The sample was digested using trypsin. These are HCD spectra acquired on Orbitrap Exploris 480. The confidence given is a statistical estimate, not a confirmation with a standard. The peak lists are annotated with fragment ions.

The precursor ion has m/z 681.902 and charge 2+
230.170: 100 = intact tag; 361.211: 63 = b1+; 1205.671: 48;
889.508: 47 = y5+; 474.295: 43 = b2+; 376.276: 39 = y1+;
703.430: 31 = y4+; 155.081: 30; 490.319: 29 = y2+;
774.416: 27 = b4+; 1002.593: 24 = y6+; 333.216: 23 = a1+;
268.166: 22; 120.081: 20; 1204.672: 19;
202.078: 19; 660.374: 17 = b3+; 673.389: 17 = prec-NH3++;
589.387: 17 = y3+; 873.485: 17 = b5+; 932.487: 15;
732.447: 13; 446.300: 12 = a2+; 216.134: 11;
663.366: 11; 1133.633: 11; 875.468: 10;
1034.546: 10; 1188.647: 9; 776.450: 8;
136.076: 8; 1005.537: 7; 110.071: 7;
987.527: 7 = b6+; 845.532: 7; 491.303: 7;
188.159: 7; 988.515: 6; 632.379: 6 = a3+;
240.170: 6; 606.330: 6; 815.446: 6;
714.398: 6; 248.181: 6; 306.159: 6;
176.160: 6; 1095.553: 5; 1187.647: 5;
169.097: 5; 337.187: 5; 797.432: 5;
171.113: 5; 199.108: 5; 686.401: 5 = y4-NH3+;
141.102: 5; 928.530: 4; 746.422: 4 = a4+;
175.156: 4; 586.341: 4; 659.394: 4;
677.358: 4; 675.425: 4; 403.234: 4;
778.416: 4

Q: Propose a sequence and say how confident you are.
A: (tmt)-MIWNVNK(tmt), firm, 99%